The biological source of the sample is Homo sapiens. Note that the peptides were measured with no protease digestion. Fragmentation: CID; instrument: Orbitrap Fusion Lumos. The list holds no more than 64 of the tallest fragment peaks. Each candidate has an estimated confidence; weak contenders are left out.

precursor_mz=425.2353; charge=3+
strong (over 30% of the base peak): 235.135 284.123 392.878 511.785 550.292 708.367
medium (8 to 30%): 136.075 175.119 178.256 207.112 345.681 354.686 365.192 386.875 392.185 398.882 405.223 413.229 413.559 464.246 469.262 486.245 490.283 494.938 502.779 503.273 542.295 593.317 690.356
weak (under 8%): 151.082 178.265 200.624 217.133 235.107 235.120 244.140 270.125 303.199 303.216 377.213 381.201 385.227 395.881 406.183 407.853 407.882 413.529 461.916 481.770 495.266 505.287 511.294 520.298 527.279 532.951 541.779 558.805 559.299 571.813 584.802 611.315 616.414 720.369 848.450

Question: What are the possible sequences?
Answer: AYNRYFRKR
Reliability: 0.95

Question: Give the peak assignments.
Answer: 136.075 imm. Y, 175.119 y1, 207.112 a2, 235.107 b2, 303.216 y2, 385.227 y5^2+, 486.245 b7^2+, 511.785 y7-NH3^2+, 520.298 y7^2+, 541.779 b8-NH3^2+, 550.292 b8^2+, 593.317 y8-NH3^2+